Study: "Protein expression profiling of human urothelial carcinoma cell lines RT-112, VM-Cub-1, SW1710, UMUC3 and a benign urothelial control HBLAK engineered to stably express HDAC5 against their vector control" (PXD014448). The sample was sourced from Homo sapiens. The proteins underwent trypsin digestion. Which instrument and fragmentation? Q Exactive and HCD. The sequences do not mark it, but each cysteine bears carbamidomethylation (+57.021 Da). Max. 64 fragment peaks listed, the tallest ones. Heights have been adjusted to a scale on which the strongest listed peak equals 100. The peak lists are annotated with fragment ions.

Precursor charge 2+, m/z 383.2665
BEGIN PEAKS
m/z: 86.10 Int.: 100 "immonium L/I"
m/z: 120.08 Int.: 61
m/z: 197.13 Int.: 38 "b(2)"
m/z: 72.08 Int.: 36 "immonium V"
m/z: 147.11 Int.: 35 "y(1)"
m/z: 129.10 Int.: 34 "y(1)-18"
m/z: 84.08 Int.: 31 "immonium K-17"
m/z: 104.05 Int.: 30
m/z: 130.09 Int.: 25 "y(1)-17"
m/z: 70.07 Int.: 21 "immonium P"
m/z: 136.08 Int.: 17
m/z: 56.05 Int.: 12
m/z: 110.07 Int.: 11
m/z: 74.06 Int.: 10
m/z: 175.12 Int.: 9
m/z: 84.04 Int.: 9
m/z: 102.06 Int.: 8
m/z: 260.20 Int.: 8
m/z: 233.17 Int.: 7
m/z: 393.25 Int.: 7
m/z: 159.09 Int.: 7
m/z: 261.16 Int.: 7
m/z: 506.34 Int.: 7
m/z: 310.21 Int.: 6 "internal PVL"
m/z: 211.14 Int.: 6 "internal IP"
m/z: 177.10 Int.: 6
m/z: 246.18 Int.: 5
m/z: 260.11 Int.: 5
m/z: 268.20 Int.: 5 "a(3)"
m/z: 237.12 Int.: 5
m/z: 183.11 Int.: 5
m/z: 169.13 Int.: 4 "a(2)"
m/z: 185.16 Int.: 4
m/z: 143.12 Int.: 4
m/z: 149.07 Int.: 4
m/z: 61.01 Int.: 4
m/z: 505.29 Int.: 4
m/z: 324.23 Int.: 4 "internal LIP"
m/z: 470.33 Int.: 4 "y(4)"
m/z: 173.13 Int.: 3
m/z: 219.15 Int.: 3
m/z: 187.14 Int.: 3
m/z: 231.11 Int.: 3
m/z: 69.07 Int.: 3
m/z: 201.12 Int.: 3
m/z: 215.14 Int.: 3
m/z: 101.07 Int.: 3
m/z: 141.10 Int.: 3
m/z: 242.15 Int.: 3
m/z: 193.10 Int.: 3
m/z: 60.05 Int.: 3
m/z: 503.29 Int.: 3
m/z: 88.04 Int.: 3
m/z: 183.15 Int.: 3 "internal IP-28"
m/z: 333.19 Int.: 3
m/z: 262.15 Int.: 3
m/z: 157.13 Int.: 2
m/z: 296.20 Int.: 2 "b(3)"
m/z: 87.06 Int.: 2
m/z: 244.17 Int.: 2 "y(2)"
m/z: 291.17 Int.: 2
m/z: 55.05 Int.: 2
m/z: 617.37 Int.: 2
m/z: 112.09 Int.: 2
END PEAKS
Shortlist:
#1 VPVLIPK, 75%
Neutral mass: 764.518 Da